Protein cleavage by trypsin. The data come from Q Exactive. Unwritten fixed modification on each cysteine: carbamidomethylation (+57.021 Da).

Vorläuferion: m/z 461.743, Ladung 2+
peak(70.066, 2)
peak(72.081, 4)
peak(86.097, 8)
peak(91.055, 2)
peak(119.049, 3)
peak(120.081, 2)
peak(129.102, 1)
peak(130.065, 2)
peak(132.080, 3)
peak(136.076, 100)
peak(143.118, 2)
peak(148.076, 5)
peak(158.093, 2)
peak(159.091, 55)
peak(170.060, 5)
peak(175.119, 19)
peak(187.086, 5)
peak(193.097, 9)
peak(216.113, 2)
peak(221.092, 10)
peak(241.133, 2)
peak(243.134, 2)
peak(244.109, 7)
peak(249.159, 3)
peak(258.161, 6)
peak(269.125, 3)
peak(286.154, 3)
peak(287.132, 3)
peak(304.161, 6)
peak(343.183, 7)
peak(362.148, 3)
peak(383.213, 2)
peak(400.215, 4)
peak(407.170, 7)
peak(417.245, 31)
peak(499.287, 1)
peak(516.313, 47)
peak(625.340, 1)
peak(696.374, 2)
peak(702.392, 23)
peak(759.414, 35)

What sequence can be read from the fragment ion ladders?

The precursor has m/z 461.743 and charge 2+, which gives a neutral mass of 921.471 Da.

y ions, from the C-terminus, starting at water plus a proton (19.018):
y1 175.119: +156.101 = R
y2 304.161: +129.042 = E
y3 417.245: +113.084 = L/I
y4 516.313: +99.068 = V
y5 702.392: +186.079 = W
y6 759.414: +57.022 = G
Step from the last y ion to MH+: 163.06 = Y

Start at 1.007 (a proton) and follow the b series from the N-terminus:
b2 221.092: +220.085 = a gap that fits G + Y (order open)
b3 407.170: +186.078 = W

Match: YGWVLER, calculated mass 921.471 Da. These steps cannot tell L from I.

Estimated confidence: 0.99
Peak labels:
72.081: imm(V)
86.097: imm(L/I)
136.076: imm(Y)
158.093: y1-NH3
159.091: imm(W)
175.119: y1
193.097: a2
216.113: int GW-CO
221.092: b2
243.134: int LE
244.109: int GW
286.154: y2-H2O
287.132: y2-NH3
304.161: y2
343.183: y5-NH3^2
400.215: y3-NH3
407.170: b3
417.245: y3
499.287: y4-NH3
516.313: y4
702.392: y5
759.414: y6